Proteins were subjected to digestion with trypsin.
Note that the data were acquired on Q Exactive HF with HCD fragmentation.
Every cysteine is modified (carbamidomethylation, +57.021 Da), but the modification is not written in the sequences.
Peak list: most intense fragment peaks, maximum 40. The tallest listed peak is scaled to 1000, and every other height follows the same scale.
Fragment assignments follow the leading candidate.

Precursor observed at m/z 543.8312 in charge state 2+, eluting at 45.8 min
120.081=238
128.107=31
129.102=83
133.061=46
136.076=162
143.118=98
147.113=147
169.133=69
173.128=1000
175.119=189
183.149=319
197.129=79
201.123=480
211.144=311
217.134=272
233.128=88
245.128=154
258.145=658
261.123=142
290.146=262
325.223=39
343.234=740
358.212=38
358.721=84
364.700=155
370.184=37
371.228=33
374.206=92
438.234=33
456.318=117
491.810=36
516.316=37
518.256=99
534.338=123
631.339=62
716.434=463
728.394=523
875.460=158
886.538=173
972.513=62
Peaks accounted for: 147.11: y1 | 343.23: y3 | 456.32: y4 | 716.43: y6 | 358.72: y6++ | 886.54: y8 | 201.12: b2 | 258.15: b3 | 371.23: b4 | 631.34: b6 | 129.10: y1-H2O | 325.22: y3-H2O | 173.13: a2 | 169.13: internal PV-CO | 183.15: internal LP-CO | 197.13: internal PV | 211.14: internal LP | 233.13: internal PY-CO | 261.12: internal PY | 374.21: internal LPY | 136.08: Y immonium
Candidate: SLGLPYLPVK
Probability: 0.99
Elemental formula: C53H87N11O13
Explained intensity: 67%
Bond coverage: 6 of 9
Termini: one end was not made by the enzyme